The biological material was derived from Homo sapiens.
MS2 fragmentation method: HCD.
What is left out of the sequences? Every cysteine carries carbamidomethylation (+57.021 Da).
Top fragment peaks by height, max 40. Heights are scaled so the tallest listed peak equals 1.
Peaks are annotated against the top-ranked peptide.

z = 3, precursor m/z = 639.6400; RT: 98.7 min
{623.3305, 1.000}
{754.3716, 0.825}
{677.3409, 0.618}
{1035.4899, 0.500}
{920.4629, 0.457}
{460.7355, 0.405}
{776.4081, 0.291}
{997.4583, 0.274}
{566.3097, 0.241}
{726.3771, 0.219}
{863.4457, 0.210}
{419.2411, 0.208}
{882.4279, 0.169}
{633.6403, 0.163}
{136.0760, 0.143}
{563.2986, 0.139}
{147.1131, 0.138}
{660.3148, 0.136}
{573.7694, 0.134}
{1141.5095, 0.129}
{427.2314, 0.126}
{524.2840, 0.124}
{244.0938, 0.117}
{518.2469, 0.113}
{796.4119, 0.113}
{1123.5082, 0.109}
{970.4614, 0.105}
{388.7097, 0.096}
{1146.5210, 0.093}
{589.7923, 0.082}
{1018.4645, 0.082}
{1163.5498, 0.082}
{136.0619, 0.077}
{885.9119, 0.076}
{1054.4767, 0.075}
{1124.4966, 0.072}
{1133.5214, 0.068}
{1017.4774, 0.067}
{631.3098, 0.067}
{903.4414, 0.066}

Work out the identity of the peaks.
147.1131 y1 +K
563.2986 y4 +MRE
677.3409 y5 +N
776.4081 y6 +V
388.7097 y6++
863.4457 y7 +S
920.4629 y8 +G
460.7355 y8++
1035.4899 y9 +D
518.2469 y9++
1163.5498 y10 +Q
419.2411 b3 +RVY
566.3097 b4 +F
623.3305 b5 +G
754.3716 b6 +M
882.4279 b7 +Q
997.4583 b8 +D
1054.4767 b9 +G
1141.5095 b10 +S
885.9119 b15++
660.3148 y5-NH3
903.4414 y8-NH3
1017.4774 y9-H2O
1018.4645 y9-NH3
1146.5210 y10-NH3
573.7694 y10-NH3++
1123.5082 b10-H2O
726.3771 a6
633.6403 parent-H2O+++
244.0938 internal-QD
136.0760 imm(Y)

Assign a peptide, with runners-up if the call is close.
- RVYFGMQDGSVNMREK (0.90)

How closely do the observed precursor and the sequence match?
Calculated m/z: 639.6417; error: -2.7 ppm.